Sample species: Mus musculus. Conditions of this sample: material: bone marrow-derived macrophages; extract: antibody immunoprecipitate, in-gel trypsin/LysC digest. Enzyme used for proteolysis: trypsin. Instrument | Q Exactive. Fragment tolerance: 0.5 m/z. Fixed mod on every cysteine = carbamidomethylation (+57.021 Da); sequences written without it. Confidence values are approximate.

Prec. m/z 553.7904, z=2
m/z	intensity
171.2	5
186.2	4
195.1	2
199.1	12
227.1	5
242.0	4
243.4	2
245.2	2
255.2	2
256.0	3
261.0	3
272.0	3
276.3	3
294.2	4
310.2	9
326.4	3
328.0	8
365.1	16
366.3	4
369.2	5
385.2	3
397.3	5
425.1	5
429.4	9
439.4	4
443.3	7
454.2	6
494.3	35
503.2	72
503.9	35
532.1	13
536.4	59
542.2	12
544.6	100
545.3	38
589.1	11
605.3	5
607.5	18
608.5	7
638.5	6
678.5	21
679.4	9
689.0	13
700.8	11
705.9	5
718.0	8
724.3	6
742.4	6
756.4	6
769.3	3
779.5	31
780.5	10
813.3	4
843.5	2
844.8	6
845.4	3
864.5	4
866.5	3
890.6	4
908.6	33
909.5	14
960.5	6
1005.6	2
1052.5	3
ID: TPETALEAFK
Confidence: firm, 99%
Other possibilities: none in contention
Modified residues: none; Molecular formula: C50H79N11O17; Monoisotopic mass: 1105.5655 Da; Bond coverage: 9 of 9; Source protein: Isoform 5 of Formin-1 (Fmn1, Q05860-5); Protein positions: 396-405; Observed mass: 1105.566 Da; Residues whose order the peaks leave open: none
Peaks accounted for: 294.2 (y(2)) | 365.1 (y(3)) | 494.3 (y(4)) | 607.5 (y(5)) | 678.5 (y(6)) | 779.5 (y(7)) | 908.6 (y(8)) | 1005.6 (y(9)) | 503.2 (y(9)++) | 199.1 (b(2)) | 328.0 (b(3)) | 429.4 (b(4)) | 742.4 (b(7)) | 960.5 (b(9)) | 276.3 (y(2)-H2O) | 890.6 (y(8)-H2O) | 310.2 (b(3)-H2O) | 724.3 (b(7)-H2O) | 171.2 (a(2)) | 544.6 (precursor-H2O++) | 366.3 (y(3) iso1) | 608.5 (y(5) iso1) | 679.4 (y(6) iso1) | 780.5 (y(7) iso1) | 909.5 (y(8) iso1)